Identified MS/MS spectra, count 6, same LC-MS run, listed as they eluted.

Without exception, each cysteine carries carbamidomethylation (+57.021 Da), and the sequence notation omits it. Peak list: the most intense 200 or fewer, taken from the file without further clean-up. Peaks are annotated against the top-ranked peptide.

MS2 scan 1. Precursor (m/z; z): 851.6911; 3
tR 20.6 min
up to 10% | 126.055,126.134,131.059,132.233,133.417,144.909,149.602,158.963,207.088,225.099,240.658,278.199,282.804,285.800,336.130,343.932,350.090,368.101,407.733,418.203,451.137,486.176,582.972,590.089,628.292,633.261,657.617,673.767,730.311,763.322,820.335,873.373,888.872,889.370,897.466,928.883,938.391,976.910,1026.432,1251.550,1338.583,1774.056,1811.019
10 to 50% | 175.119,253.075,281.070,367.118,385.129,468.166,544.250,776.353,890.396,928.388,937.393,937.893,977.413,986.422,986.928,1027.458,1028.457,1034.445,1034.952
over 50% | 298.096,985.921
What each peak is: 175.119: y1, 418.203: y3, 776.353: y7, 890.396: y8, 1027.458: y9, 1251.550: y11, 1338.583: y12, 820.335: y15++, 888.872: y16++, 937.393: y17++, 985.921: y18++, 1034.445: y19++, 298.096: b2, 385.129: b3, 486.176: b4, 873.373: y8-NH3, 928.388: y17-H2O++, 976.910: y18-H2O++, 977.413: y18-NH3++, 367.118: b3-H2O, 468.166: b4-H2O, 207.088: int. HS-H2O, 225.099: int. HS, 544.250: int. PPPHD, 633.261: int. PPHDAD, 889.370: y16++ M+1, 928.883: y17-H2O++ M+1, 937.893: y17++ M+1, 938.391: y17++ M+2, 986.422: y18++ M+1, 986.928: y18++ M+2, 1028.457: y9 M+1, 1034.952: y19++ M+1
Top hit: CHSTPPPHDADSSHHNGTAEQDR
ID confidence: 99%
Also possible: none in contention

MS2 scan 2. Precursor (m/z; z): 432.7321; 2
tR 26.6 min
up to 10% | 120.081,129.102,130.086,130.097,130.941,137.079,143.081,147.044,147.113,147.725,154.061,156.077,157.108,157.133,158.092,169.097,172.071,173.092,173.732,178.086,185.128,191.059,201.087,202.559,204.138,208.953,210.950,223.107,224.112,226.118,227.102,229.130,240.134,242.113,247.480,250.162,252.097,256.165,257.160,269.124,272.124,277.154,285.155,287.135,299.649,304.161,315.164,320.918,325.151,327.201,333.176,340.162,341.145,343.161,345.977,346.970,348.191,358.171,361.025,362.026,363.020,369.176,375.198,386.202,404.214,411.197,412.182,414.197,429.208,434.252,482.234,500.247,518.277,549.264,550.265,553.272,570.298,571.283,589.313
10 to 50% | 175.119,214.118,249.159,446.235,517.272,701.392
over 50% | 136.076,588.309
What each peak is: 175.119: y1, 304.161: y2, 375.198: y3, 446.235: y4, 517.272: y5, 588.309: y6, 701.392: y7, 277.154: b2, 348.191: b3, 157.108: y1-H2O, 158.092: y1-NH3, 287.135: y2-NH3, 358.171: y3-NH3, 429.208: y4-NH3, 500.247: y5-NH3, 570.298: y6-H2O, 571.283: y6-NH3, 249.159: a2, 143.081: int. AA, 157.133: int. LA-CO, 173.092: int. AE-CO, 185.128: int. LA, 201.087: int. AE, 214.118: int. AAA, 256.165: int. LAA, 272.124: int. AAE, 285.155: int. AAAA, 327.201: int. LAAA, 343.161: int. AAAE, 136.076: imm(Y), 137.079: imm(Y) M+1, 250.162: a2 M+1, 518.277: y5 M+1, 589.313: y6 M+1
Top hit: YLAAAAER
ID confidence: 99%
Also possible: none in contention

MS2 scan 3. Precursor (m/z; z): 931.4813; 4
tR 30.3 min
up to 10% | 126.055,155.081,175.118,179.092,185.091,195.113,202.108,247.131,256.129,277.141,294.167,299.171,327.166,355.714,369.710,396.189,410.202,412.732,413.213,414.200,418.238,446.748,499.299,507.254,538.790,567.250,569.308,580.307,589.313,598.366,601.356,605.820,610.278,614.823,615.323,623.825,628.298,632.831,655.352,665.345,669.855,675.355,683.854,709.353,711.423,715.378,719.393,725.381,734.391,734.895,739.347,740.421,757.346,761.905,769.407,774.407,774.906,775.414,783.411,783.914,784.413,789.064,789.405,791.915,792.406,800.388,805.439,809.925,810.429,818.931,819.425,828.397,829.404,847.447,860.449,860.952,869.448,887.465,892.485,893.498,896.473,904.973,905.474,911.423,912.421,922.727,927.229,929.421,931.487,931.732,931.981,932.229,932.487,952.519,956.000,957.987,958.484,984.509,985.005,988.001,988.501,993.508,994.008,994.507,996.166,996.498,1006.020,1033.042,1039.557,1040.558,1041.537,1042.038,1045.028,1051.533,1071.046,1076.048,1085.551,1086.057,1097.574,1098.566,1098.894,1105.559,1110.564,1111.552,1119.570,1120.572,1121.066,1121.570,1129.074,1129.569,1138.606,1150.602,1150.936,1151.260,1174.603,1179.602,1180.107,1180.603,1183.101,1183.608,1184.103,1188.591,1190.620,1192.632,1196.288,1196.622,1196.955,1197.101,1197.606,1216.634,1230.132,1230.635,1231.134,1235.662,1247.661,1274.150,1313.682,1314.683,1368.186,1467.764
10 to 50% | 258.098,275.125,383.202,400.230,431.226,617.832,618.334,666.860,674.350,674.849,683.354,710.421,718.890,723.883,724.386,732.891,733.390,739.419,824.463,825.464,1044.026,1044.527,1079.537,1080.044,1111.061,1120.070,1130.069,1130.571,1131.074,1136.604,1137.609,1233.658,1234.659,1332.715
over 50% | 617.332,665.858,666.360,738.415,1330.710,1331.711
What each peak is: 175.118: y1, 400.230: y3, 499.299: y4, 598.366: y5, 824.463: y7, 412.732: y7++, 952.519: y8, 1039.557: y9, 1136.604: y10, 1233.658: y11, 617.332: y11++, 1330.710: y12, 665.858: y12++, 1467.764: y13, 957.987: y18++, 993.508: y19++, 1044.026: y20++, 1079.537: y21++, 1179.602: y23++, 1230.132: y24++, 275.125: b2, 431.226: b3, 738.415: b6, 369.710: b6++, 418.238: b7++, 892.485: b8, 446.748: b8++, 538.790: b10++, 589.313: b11++, 632.831: b12++, 683.354: b13++, 732.891: b14++, 783.411: b15++, 818.931: b16++, 869.448: b17++, 904.973: b18++, 1006.020: b20++, 1041.537: b21++, 1197.101: b24++, 383.202: y3-NH3, 1119.570: y10-NH3, 1216.634: y11-NH3, 1313.682: y12-NH3, 413.213: b3-H2O, 414.200: b3-NH3, 256.129: b4-NH3++, 580.307: b11-H2O++, 623.825: b12-H2O++, 674.350: b13-H2O++, 723.883: b14-H2O++, 774.407: b15-H2O++, 809.925: b16-H2O++, 860.449: b17-H2O++, 1076.048: b22-H2O++, 1188.591: b24-NH3++, 247.131: a2, 710.421: a6, 927.229: parent-NH3++++, 155.081: int. PG, 185.091: int. PS, 195.113: int. PP, 294.167: int. HR, 410.202: int. PPSQ, 507.254: int. PPPSQ, 617.832: y11++ M+1, 618.334: y11++ M+2, 666.360: y12++ M+1, 666.860: y12++ M+2, 674.849: b13-H2O++ M+1, 675.355: b13-H2O++ M+2, 683.854: b13++ M+1, 711.423: a6 M+1, 724.386: b14-H2O++ M+1, 733.390: b14++ M+1, 739.419: b6 M+1, 740.421: b6 M+2, 774.906: b15-H2O++ M+1, 775.414: b15-H2O++ M+2, 810.429: b16-H2O++ M+1, 825.464: y7 M+1, 860.952: b17-H2O++ M+1, 958.484: y18++ M+1, 1040.558: y9 M+1, 1042.038: b21++ M+1, 1044.527: y20++ M+1, 1045.028: y20++ M+2, 1080.044: y21++ M+1, 1120.572: y10-NH3 M+1, 1121.570: y10-NH3 M+2, 1137.609: y10 M+1, 1138.606: y10 M+2, 1180.107: y23++ M+1, 1180.603: y23++ M+2, 1197.606: b24++ M+1, 1230.635: y24++ M+1, 1231.134: y24++ M+2, 1234.659: y11 M+1, 1235.662: y11 M+2, 1314.683: y12-NH3 M+1, 1331.711: y12 M+1, 1332.715: y12 M+2
Top hit: HHRPPIPGPSTSTVTATATTASSHPPPSQPEVVPQR
ID confidence: 99%
Also possible: none in contention

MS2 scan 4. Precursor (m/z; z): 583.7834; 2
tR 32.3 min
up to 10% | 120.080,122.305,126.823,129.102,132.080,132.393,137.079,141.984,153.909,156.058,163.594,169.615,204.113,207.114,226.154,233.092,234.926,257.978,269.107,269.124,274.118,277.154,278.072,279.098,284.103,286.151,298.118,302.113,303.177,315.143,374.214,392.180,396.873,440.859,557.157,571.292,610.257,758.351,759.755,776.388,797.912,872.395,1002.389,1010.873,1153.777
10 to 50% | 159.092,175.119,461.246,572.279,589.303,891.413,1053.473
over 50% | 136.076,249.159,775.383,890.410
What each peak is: 175.119: y1, 303.177: y2, 374.214: y3, 461.246: y4, 589.303: y5, 775.383: y6, 890.410: y7, 1053.473: y8, 277.154: b2, 392.180: b3, 286.151: y2-NH3, 571.292: y5-H2O, 572.279: y5-NH3, 758.351: y6-NH3, 872.395: y7-H2O, 249.159: a2, 274.118: int. DW-CO, 279.098: int. YD, 302.113: int. DW, 315.143: int. WQ, 136.076: imm(Y), 159.092: imm(W), 137.079: imm(Y) M+1, 776.388: y6 M+1, 891.413: y7 M+1
Top hit: LYDWQSAQR
ID confidence: 99%
Also possible: none in contention

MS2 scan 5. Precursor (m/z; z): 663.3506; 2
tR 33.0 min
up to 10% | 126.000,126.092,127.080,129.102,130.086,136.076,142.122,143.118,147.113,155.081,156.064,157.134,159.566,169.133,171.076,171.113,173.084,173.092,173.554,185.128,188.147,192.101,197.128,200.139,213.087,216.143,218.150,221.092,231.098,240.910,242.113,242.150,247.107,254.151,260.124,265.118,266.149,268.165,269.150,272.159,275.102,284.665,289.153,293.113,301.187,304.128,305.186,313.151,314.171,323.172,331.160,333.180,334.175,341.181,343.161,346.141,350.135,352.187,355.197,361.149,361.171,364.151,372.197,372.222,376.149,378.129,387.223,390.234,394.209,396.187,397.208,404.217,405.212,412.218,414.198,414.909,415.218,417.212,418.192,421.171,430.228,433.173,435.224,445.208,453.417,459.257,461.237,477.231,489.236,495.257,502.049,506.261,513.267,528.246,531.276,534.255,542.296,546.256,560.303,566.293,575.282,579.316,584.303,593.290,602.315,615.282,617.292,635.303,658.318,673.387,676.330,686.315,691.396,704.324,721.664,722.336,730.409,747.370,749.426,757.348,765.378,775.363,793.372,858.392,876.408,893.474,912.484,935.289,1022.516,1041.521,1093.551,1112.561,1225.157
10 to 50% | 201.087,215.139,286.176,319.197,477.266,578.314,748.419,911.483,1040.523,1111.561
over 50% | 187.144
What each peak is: 147.113: y1, 218.150: y2, 319.197: y3, 390.234: y4, 477.266: y5, 578.314: y6, 691.396: y7, 748.419: y8, 911.483: y9, 1040.523: y10, 1111.561: y11, 215.139: b2, 286.176: b3, 415.218: b4, 635.303: b6, 129.102: y1-H2O, 130.086: y1-NH3, 200.139: y2-H2O, 301.187: y3-H2O, 372.222: y4-H2O, 459.257: y5-H2O, 560.303: y6-H2O, 673.387: y7-H2O, 730.409: y8-H2O, 893.474: y9-H2O, 1022.516: y10-H2O, 1093.551: y11-H2O, 197.128: b2-H2O, 268.165: b3-H2O, 397.208: b4-H2O, 617.292: b6-H2O, 187.144: a2, 387.223: a4, 143.118: int. GL-CO, 155.081: int. AT-H2O, 157.134: int. LA-CO, 171.113: int. GL, 173.092: int. AT, 185.128: int. LA, 201.087: int. AE, 221.092: int. YG, 242.113: int. TSA-H2O, 254.151: int. GLT-H2O, 260.124: int. TSA, 265.118: int. EY-CO, 272.159: int. GLT, 275.102: int. EY-H2O, 293.113: int. EY, 314.171: int. LAE, 331.160: int. SATA, 334.175: int. YGL, 346.141: int. AEY-H2O, 350.135: int. EYG, 361.171: int. TSAT, 364.151: int. AEY, 421.171: int. AEYG, 435.224: int. YGLT, 477.231: int. LAEY, 136.076: imm(Y), 188.147: a2 M+1, 216.143: b2 M+1, 579.316: y6 M+1, 749.426: y8 M+1, 912.484: y9 M+1, 1041.521: y10 M+1, 1112.561: y11 M+1
Top hit: TLAEYGLTSATAK
ID confidence: 99%
Also possible: none in contention

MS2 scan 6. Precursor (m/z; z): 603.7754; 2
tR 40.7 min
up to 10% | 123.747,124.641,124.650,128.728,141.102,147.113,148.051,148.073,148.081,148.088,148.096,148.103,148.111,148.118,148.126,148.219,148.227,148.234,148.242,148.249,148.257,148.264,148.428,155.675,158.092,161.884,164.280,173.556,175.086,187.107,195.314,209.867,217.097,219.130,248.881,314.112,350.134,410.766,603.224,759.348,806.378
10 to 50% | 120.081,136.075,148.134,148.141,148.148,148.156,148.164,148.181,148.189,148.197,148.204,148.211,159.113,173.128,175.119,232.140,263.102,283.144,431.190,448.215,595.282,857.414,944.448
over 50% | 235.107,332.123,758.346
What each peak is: 175.119: y1, 232.140: y2, 448.215: y4, 595.282: y5, 758.346: y6, 857.414: y7, 944.448: y8, 263.102: b2, 350.134: b3, 158.092: y1-NH3, 332.123: b3-H2O, 431.190: b4-H2O, 235.107: a2, 159.113: int. SV-CO, 187.107: int. SV, 120.081: imm(F), 136.075: imm(Y), 759.348: y6 M+1
Top hit: DFSVYFSEGR
ID confidence: 99%
Also possible: none in contention

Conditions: The peptides result from digestion with trypsin. These spectra were measured on Orbitrap Fusion.